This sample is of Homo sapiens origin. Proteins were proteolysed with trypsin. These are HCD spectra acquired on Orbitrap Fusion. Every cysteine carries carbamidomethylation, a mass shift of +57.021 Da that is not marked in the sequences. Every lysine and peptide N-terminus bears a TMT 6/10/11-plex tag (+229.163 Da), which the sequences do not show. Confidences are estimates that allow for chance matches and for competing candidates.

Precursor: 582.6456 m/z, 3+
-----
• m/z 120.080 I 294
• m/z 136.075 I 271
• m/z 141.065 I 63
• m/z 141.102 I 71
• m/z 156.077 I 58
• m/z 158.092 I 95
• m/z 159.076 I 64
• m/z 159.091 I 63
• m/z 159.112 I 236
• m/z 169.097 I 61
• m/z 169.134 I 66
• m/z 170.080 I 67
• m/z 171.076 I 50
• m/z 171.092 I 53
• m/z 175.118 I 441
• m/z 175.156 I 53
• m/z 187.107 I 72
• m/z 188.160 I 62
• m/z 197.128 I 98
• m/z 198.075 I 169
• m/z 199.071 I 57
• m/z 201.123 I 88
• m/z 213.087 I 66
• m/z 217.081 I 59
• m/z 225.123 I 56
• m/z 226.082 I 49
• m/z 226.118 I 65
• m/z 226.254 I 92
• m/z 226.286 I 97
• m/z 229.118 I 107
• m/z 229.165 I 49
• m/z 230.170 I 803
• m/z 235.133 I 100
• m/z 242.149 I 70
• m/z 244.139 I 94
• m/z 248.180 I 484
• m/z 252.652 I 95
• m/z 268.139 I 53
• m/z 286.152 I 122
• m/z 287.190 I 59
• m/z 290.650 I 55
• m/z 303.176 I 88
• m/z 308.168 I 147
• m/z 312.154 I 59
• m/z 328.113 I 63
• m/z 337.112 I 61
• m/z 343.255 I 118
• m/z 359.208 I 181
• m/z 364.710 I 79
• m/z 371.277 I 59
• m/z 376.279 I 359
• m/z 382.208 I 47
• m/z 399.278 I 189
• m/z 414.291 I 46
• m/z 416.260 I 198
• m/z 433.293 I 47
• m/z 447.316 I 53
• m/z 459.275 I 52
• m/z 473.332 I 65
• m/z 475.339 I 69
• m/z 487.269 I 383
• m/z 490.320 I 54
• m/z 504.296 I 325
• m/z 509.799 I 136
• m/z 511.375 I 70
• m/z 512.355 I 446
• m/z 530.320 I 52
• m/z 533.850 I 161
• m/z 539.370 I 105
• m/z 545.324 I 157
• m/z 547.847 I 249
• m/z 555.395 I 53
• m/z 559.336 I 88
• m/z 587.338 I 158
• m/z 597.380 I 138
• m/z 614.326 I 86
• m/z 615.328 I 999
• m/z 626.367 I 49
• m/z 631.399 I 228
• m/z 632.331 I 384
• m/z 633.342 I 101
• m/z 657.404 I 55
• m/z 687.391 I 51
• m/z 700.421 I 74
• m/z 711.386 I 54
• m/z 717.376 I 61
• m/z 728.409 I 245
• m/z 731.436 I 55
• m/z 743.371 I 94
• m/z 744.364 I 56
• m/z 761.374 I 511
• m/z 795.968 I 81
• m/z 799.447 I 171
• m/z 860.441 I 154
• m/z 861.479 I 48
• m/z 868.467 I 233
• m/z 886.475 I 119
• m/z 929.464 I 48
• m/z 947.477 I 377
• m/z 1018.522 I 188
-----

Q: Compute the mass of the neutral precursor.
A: The calculation (m/z − 1.00728) × 3 returns 1744.915 Da.

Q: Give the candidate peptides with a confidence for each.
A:
1) EQQLASVESELQR: confident

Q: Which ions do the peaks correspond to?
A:
ion	m/z
y(1)-NH3	158.092
y(1)	175.118
whole tag	230.170
y(2)-NH3	286.152
y(2)	303.176
b(1)	359.208
y(3)	416.260
a(2)	459.275
b(2)	487.269
a(3)	587.338
y(5)-H2O	614.326
b(3)	615.328
y(5)	632.331
a(4)	700.421
b(4)-NH3	711.386
b(4)	728.409
y(6)-H2O	743.371
y(6)	761.374
b(5)	799.447
y(7)	860.441
b(6)-H2O	868.467
b(6)	886.475
y(8)-H2O	929.464
y(8)	947.477
y(9)	1018.522

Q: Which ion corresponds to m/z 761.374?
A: Ion y(6) is the peak at m/z 761.374: the last 6 residues (ESELQR), charge 1+.

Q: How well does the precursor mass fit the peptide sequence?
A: The m/z should be 582.6459 in theory, so the error is -0.5 ppm.

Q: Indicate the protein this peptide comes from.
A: Centrosomal protein of 120 kDa (CEP120, Q8N960), residues 723 to 735.